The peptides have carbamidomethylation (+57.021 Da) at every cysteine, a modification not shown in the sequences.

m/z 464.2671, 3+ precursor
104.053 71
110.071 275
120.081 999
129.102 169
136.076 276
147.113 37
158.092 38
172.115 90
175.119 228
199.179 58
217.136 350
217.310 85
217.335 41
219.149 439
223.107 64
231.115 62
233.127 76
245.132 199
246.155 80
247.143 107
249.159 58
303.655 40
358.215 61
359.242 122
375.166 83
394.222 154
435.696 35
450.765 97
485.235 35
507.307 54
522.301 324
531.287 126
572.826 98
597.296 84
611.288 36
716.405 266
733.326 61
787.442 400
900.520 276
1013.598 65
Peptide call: FVMLLAGKENIR
Probability correct: 99%
Modifications: none; Intensity explained: 66%; Bond coverage: 7 of 11; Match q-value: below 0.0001; Source protein: Aspartate--tRNA ligase 2 (aspS2, Q8DRV9); Residues: 533-544; Taxon: Streptococcus mutans; Precursor neutral mass: 1389.779 Da; Residues whose order the peaks leave open: F1-V2, G7-K8, E9-I11
Annotated peaks:
104.053 71 Imm-M
110.071 275 unassigned
120.081 999 Imm-F
129.102 169 unassigned
136.076 276 unassigned
147.113 37 unassigned
158.092 38 y1-NH3+
172.115 90 unassigned
175.119 228 y1+
199.179 58 unassigned
217.136 350 int. ML-CO
217.310 85 unassigned
217.335 41 unassigned
219.149 439 a2+
223.107 64 unassigned
231.115 62 int. VM
233.127 76 unassigned
245.132 199 int. ML
246.155 80 unassigned
247.143 107 b2+
249.159 58 unassigned
303.655 40 unassigned
358.215 61 int. MLL
359.242 122 unassigned
375.166 83 unassigned
394.222 154 y7++
435.696 35 unassigned
450.765 97 y8++
485.235 35 unassigned
507.307 54 y9++
522.301 324 unassigned
531.287 126 y4+
572.826 98 y10++
597.296 84 unassigned
611.288 36 unassigned
716.405 266 y6+
733.326 61 unassigned
787.442 400 y7+
900.520 276 y8+
1013.598 65 y9+

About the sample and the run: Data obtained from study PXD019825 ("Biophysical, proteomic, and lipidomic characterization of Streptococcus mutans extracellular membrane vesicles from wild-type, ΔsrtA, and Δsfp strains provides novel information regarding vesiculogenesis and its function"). Biological source: Streptococcus mutans serotype C. Bligh and Dyer protein extraction, trypsin/Lys-C digestion, nanoLC on C18 with a 260 min gradient, Q Exactive HF Orbitrap, label-free, data-dependent acquisition. Experimental condition: material: cytoplasmic membrane; medium: Terleckyj defined medium; genotype: wild type. The sample was digested using trypsin. The data come from Q Exactive HF.